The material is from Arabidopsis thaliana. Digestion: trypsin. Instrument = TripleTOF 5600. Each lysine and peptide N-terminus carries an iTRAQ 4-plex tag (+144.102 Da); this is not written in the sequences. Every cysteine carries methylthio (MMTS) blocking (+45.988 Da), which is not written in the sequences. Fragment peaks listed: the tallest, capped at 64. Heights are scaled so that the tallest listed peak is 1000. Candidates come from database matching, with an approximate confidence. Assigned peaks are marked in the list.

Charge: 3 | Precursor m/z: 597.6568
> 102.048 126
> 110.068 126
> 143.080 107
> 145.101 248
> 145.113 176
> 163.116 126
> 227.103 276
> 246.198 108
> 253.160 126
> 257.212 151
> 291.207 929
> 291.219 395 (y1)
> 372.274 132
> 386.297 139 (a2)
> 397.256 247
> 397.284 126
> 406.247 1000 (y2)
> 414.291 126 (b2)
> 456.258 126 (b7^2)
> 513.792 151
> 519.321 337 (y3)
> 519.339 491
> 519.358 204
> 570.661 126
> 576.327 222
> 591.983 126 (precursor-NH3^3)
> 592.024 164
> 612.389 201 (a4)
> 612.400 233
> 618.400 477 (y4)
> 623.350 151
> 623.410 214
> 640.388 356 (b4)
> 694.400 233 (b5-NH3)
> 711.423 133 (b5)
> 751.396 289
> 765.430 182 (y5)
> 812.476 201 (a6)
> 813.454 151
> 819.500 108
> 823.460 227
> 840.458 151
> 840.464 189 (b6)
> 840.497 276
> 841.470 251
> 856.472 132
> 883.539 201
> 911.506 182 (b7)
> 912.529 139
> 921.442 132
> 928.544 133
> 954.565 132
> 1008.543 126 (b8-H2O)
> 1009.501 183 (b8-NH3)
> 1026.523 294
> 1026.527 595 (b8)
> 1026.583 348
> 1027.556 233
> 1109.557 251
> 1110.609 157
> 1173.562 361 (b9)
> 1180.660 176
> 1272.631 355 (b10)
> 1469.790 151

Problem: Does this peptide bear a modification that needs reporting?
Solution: Yes, it is modified: oxidation on M9.

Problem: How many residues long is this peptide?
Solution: It has 13 residues.

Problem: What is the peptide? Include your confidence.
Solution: IRPEAEADM[+15.9949]VLDK, 0.99

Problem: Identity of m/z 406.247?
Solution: The peak at m/z 406.247 comes from y2, that is, the last 2 residues (DK), charge 1+.

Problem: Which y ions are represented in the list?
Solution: y1, y2, y3, y4 and y5.

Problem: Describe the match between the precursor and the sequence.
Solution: The calculated m/z is 597.6569, so the error is -0.1 ppm.

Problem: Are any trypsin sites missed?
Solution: No missed cleavages.